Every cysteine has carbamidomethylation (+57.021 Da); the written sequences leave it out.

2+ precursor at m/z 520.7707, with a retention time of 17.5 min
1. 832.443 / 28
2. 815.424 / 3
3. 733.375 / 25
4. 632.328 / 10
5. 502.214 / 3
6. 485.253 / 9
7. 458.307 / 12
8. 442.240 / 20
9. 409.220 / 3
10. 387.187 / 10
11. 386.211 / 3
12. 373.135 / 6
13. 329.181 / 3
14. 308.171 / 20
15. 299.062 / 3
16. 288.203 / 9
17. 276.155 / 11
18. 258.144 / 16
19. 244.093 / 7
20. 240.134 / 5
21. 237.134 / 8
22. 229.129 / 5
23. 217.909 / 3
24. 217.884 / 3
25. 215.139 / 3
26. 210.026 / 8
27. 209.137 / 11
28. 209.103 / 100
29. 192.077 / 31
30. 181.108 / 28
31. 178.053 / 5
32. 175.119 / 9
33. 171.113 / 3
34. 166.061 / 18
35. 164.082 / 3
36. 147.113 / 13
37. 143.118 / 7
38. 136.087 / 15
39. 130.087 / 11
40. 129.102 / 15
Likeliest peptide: AHVTLNEEK
Conf.: 99%
Runners-up: none
Theoretical neutral mass: 1039.5298 Da | Matched intensity: 66% | Cleavages seen: 6 of 8 | Termini: one end was not made by the enzyme
Explained peaks: 147.113: y1, 276.155: y2, 632.328: y5, 733.375: y6, 832.443: y7, 485.253: y8++, 209.103: b2, 308.171: b3, 409.220: b4, 129.102: y1-H2O, 130.087: y1-NH3, 258.144: y2-H2O, 387.187: y3-H2O, 502.214: y4-NH3, 815.424: y7-NH3, 181.108: a2, 215.139: int. TL, 237.134: int. HV, 244.093: int. NE, 329.181: int. TLN, 373.135: int. NEE

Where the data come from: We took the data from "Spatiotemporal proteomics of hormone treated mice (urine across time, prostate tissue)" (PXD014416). Sample species: Mus musculus. Sample details: material: urine; treatment: untreated (before hormone pellet); time: 0 weeks. The digestion used trypsin. Measured on Q Exactive (HCD).